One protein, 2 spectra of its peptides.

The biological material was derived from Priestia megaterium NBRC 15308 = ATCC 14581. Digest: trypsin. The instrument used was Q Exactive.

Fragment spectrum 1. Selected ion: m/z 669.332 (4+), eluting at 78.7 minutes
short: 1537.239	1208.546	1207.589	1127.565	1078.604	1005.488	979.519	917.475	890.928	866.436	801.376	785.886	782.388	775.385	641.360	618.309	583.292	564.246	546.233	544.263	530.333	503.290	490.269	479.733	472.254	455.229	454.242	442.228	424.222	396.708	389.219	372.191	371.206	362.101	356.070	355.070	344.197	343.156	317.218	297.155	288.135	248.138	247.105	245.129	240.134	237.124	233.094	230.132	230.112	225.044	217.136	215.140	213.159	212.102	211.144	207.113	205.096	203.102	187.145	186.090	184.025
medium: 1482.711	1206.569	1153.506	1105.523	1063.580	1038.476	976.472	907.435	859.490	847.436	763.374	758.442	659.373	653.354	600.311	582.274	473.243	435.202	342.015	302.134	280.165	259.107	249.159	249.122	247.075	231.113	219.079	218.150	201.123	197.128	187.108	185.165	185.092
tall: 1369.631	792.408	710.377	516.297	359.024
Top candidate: QFLTQYLGGPSLYTEEHGHPMLR
Probability correct: 99%
Lower-ranked matches: -
Peak identities: y4 516.297 | y6 710.377 | y11 1369.631 | y7 847.436 | b6-H2O 763.374 | y10 1206.569 | b5-H2O 600.311 | b2-NH3 259.107 | y5 653.354 | y12 1482.711 | y9 1105.523 | y8 976.472 | b4-NH3 473.243 | y7^2 424.222 | b3-NH3 372.191 | b4-H2O 472.254 | b3 389.219 | a2 248.138 | y8-H2O^2 479.733 | y16^2 890.928 | b4 490.269 | b3-H2O 371.206 | y9-H2O^2 544.263 | int(GGP) 212.102
Probable second peptide in the scan: SVDMDPIFMER [z=2] - b2 187.108 | b3 302.134 | y3 435.202 | y4 582.274 | y6 792.408 | y7 907.435 | y8 1038.476 | y9 1153.506

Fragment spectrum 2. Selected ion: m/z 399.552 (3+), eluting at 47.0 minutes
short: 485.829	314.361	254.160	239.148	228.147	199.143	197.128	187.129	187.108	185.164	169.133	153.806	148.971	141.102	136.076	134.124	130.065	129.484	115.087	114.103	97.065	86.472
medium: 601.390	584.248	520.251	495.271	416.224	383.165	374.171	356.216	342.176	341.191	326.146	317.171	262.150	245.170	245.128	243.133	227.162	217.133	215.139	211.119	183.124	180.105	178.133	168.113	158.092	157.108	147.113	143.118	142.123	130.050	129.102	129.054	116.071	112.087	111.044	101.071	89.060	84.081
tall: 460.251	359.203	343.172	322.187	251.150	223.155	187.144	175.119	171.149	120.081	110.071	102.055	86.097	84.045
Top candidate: HLPFEITPSR
Probability correct: 99%
Lower-ranked matches: -
Peak identities: Imm-L/I 86.097 | int(IT-CO) 187.144 | y3 359.203 | b2 251.150 | Imm-F 120.081 | y1 175.119 | Imm-H 110.071 | a2 223.155 | Imm-E 102.055 | y4 460.251 | Imm-E-H2O 84.045 | y3^2 180.105 | y2 262.150 | Imm-R-NH3 112.087 | int(PF) 245.128 | int(EI) 243.133 | int(PFE) 374.171 | int(IT) 215.139 | y3-H2O 341.191 | y1-NH3 158.092 | y7-H2O^2 416.224 | y1-H2O 157.108 | int(PF-CO) 217.133 | b4 495.271 | y3-NH3 342.176 | int(IT-H2O) 197.128

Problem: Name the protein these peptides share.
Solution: Group 2 hemoglobin yjbI (yjbI, A0A0B6A8M5).

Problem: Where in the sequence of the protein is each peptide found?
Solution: QFLTQYLGGPSLYTEEHGHPMLR (52-74), HLPFEITPSR (77-86).

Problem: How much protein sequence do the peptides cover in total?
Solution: The sequence coverage is 33 of 136 residues, equal to 24%.